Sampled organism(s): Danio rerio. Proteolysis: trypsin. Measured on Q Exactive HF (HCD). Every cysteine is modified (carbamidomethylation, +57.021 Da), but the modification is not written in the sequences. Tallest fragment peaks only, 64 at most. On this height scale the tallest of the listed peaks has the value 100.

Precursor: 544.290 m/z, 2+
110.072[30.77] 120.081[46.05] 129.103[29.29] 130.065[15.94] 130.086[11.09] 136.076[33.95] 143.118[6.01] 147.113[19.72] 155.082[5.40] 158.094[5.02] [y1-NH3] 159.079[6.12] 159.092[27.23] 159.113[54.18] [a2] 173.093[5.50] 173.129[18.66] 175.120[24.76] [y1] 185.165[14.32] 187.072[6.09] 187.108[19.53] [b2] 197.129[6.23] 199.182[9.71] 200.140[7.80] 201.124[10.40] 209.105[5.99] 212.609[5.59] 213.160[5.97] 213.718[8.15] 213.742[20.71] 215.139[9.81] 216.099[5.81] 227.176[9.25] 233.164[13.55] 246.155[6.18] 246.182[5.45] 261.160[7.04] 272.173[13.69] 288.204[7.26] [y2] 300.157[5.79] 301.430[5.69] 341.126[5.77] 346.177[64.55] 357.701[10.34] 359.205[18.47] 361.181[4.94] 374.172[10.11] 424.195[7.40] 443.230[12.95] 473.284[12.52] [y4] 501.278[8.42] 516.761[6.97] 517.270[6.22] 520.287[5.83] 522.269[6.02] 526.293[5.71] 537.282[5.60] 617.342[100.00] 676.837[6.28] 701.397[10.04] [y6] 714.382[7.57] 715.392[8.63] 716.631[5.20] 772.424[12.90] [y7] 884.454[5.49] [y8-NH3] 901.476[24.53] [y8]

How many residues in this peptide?
Its length is 10 residues.

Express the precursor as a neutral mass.
Computed: 1086.565 Da. Method: (m/z − 1.00728) × 2.

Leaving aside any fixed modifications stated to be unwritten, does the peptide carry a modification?
No reportable modification.

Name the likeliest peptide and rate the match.
SVEADIANLR
Chance of being right: 99%

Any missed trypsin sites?
No site was missed.

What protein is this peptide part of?
Keratin 94 (krt94, Q05AL9), residues 194 to 203.

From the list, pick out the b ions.
b2.

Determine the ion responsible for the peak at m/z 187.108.
The peak at m/z 187.108 is the ion b2, which here means the first 2 residues (SV), charge 1+.